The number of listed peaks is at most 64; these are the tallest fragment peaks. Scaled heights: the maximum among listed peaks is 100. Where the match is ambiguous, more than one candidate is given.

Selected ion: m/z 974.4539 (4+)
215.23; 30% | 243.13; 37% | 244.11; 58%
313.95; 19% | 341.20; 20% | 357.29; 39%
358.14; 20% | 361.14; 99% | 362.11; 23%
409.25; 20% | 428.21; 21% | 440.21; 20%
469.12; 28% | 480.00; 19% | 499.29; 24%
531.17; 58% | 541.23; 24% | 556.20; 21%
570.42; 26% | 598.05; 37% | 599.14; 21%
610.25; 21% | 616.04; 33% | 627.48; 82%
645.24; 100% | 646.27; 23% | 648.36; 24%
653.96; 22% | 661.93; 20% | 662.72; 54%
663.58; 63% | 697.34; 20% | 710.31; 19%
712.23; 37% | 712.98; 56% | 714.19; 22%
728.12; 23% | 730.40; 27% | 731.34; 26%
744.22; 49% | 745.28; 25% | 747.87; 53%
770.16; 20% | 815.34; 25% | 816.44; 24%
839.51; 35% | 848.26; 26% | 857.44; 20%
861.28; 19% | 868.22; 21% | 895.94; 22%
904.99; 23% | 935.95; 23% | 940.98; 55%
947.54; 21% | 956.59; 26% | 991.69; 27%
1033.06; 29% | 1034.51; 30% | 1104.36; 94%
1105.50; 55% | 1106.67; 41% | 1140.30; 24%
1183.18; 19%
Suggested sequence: LSAHC(cam)HDDLGM(ox)AVANSLAAIENGADQIEC(cam)AVNGIGER, probability 0.99
Molecular formula: C158H256N50O59S3
Theoretical neutral mass: 3893.7731 Da
Intensity explained: 42%
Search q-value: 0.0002
Protein match: 2-isopropylmalate synthase (leuA, P94565)
Protein positions: 198-234
Species: Bacillus subtilis
Order not shown by the fragments: L1-H4, C5-A12, N15-S16, A18-I27, E28-C29, G33-I34, G35-R37
Fragment annotation: 244.11 (a3) | 361.14 (y3) | 362.11 (y3+i) | 409.25 (b4) | 531.17 (y5) | 627.48 (b18³⁺ or b11²⁺) | 645.24 (y6) | 646.27 (y6+i) | 662.72 (b12²⁺) | 712.23 (b13²⁺) | 744.22 (y7) | 745.28 (y7+i) | 747.87 (b14²⁺) | 815.34 (y8) | 848.26 (b16²⁺) | 904.99 (b17²⁺) | 1104.36 (y10) | 1105.50 (y10+i)

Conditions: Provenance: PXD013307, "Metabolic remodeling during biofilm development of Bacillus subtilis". The sample analysed here came from Bacillus subtilis subsp. subtilis NCIB 3610 = ATCC 6051 = DSM 10. Experimental condition: strain: NCIB 3610; material: pellicle biofilm cells; time: 28 h. Cleavage enzyme: trypsin. Fragment ions were generated by HCD. Fragment tolerance: 0.5 m/z.